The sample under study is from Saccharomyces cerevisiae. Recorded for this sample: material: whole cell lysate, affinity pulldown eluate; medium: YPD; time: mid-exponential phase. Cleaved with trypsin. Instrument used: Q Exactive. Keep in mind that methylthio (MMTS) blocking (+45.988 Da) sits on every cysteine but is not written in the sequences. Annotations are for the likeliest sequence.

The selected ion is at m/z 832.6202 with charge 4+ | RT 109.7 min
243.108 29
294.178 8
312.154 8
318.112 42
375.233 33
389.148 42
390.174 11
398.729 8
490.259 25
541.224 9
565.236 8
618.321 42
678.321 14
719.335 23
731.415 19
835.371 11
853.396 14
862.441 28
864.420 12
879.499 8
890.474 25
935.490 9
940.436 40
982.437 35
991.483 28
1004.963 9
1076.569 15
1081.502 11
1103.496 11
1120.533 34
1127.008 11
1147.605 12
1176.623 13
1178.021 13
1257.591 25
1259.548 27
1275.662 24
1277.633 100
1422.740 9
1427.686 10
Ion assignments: y3 +TVR = 375.233; y4 +D = 490.259; y5 +Q = 618.321; y6 +L = 731.415; y7 +M = 862.441; y8 +E = 991.483; y9 +E = 1120.533; y10 +H = 1257.591; y12 +GI = 1427.686; y14++ +HY = 864.420; b3-H2O = 312.154; b9-H2O = 1103.496
Peptide call: LSESEQHYFNSYDHYGIHEEMLQDTVR (prob. 90%)
Mods: none
Molecular formula: C145H207N39O50S
Calculated mass: 3326.4575 Da
Mass error: -1.7 ppm
Bond coverage: 10 of 26
Species: Saccharomyces cerevisiae
Order not fixed by the main ion series: L1-D13, H14-Y15, G16-I17, T25-R27